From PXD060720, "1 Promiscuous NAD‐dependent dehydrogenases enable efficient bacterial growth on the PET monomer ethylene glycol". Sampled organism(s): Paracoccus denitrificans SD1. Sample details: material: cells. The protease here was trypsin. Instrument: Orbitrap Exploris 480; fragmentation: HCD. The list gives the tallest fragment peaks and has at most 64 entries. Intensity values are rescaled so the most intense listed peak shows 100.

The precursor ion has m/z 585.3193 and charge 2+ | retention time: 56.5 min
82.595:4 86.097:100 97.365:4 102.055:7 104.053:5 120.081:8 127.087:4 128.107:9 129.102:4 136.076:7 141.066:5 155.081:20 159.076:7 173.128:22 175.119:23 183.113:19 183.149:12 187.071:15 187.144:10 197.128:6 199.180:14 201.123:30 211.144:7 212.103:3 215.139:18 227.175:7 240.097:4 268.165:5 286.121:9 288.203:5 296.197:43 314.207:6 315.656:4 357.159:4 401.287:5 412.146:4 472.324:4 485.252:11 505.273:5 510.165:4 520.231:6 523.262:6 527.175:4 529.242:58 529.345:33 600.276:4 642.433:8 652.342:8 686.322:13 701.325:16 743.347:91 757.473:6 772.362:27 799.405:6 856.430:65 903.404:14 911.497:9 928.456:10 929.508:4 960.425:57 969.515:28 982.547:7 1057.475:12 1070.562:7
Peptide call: VTILGYNYAR
Match probability: 99%
Mods: none | Elemental formula: C54H84N14O15 | Calculated mass: 1168.6241 Da | Share of listed intensity explained: 52% | Protein: Oxidoreductase domain protein (Pden_1680, A1B2N3) | Location: 128-137 | Measured neutral mass: 1168.624 Da | Order not fixed by the main ion series: N7-A9
Fragment annotation: 86.097 = Imm-L/I; 743.347 = y6; 856.430 = y7; 296.197 = b3-18; 201.123 = b2; 969.515 = y8; 175.119 = y1; 173.128 = a2; 183.113 = b2-18; 215.139 = TI internal; 199.180 = IL-28 internal; 686.322 = y5; 187.144 = TI-28 internal; 227.175 = IL internal; 136.076 = Imm-Y; 1070.562 = y9; 314.207 = b3; 197.128 = TI-18 internal; 523.262 = y4
Further peaks fit a co-eluting peptide: LPGMATDFYR [z=2] - 211.144 = b2; 268.165 = b3; 485.252 = y3; 600.276 = y4; 701.325 = y5; 772.362 = y6; 903.404 = y7; 960.425 = y8; 1057.475 = y9